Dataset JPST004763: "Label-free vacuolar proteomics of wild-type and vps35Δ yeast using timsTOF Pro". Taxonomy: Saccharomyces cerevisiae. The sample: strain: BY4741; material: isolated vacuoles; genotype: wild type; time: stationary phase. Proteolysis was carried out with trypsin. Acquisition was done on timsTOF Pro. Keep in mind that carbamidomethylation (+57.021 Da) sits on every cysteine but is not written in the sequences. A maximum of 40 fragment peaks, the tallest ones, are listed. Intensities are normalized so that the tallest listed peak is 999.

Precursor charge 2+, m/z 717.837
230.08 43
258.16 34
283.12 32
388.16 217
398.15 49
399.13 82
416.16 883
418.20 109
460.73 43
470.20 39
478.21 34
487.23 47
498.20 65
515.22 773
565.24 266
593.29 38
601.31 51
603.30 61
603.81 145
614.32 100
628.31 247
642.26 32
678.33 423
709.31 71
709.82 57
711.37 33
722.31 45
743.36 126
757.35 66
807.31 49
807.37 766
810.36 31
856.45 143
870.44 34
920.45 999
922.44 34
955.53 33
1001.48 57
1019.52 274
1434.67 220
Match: DNWVIEIM[Oxidation]DQR (prob. 0.99)
Mods: oxidation on M8
Matched intensity: 86%
Protein: Dolichyl-phosphate-mannose--protein mannosyltransferase 2 (PMT2, P31382)
Species: Saccharomyces cerevisiae
Stretches of unproven order: D1-N2, D9-R11
Interpreted peaks: 418.20 = y3, 565.24 = y4, 678.33 = y5, 807.37 = y6, 920.45 = y7, 460.73 = y7++, 1019.52 = y8, 603.30 = y9++, 230.08 = b2, 416.16 = b3, 515.22 = b4, 628.31 = b5, 757.35 = b6, 870.44 = b7, 614.32 = y5-CH4SO, 856.45 = y7-CH4SO, 398.15 = b3-H2O, 399.13 = b3-NH3, 498.20 = b4-NH3, 388.16 = a3, 487.23 = a4, 1434.67 = parent